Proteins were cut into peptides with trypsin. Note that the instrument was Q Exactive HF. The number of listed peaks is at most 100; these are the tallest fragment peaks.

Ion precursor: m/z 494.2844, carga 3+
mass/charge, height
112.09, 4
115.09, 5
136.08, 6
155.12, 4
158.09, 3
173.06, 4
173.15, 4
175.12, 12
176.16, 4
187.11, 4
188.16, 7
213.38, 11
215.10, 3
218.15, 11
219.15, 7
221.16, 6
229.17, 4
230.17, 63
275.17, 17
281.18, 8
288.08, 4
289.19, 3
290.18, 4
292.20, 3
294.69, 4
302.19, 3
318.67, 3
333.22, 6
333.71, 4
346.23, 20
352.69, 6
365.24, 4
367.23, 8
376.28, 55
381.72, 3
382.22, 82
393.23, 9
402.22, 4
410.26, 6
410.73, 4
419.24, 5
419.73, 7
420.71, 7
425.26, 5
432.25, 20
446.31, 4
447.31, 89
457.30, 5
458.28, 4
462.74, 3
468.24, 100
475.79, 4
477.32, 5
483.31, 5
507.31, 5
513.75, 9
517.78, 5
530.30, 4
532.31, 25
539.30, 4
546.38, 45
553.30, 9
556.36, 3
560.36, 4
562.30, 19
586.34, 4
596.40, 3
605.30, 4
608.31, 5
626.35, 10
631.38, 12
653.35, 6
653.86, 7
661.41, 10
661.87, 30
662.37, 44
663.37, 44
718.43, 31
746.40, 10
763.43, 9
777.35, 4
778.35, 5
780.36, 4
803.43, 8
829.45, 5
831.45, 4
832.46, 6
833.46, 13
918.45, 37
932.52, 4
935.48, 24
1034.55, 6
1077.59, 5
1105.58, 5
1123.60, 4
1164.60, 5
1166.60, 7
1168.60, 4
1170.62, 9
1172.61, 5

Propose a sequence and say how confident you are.
[+229.1629]-YRVDGDVAK[+229.1629]
Conf.: near certain, 99%

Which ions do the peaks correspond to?
112.09: imm R-NH3, 136.08: imm Y, 173.06: internal DG, 187.11: internal VD-CO, 215.10: internal VD, 230.17: whole tag, 275.17: b2++, 288.08: internal DGD, 365.24: a1, 376.28: y1, 382.22: b4++, 393.23: b1, 402.22: b5-NH3++, 410.73: b5++, 447.31: y2, 468.24: b6++, 517.78: b7++, 532.31: b2-NH3, 546.38: y3, 553.30: b8++, 631.38: b3-NH3, 661.41: y4, 718.43: y5, 746.40: b4-NH3, 763.43: b4, 803.43: b5-NH3, 833.46: y6, 918.45: b6-NH3, 932.52: y7, 935.48: b6, 1034.55: b7, 1077.59: a8, 1105.58: b8

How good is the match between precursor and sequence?
The deviation from the calculated m/z of 494.2890 is -9.3 ppm.

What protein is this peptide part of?
Nebulin (NEB, F6U1P4), residues 133 to 141.

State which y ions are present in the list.
y1, y2, y3, y4, y5, y6 and y7.